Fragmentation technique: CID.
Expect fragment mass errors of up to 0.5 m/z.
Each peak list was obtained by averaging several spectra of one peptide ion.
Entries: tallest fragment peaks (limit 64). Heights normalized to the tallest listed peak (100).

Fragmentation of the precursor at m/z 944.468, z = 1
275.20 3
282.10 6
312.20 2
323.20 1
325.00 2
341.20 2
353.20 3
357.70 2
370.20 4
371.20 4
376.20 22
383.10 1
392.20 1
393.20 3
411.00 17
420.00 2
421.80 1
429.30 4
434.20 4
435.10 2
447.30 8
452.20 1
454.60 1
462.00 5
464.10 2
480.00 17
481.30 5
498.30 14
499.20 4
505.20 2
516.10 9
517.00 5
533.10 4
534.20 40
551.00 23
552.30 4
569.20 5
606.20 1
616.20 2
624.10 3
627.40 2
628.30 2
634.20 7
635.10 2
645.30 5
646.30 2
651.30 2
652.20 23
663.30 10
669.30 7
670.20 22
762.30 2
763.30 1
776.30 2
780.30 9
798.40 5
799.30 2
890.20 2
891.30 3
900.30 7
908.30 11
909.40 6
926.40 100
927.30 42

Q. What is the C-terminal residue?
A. Residue: lysine (K).

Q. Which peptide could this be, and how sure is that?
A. Q(-17.03)GIESATQK (almost certain)

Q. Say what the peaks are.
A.
| m/z | ion |
|---|---|
| 376.20 | y3 |
| 411.00 | b4 |
| 480.00 | b5-H2O |
| 498.30 | b5 |
| 499.20 | b5 isotope |
| 516.10 | y5-H2O |
| 534.20 | y5 |
| 652.20 | b7-H2O |
| 663.30 | y6 |
| 670.20 | b7 |
| 780.30 | b8-H2O |
| 926.40 | parent-H2O |

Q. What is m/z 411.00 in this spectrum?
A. m/z 411.00 is b4: the first 4 residues (QGIE), charge 1+.

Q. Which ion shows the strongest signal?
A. Ion: parent-H2O. m/z: 926.40. Corresponds to the whole peptide after loss of water.

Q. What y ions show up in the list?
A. y3, y5 and y6.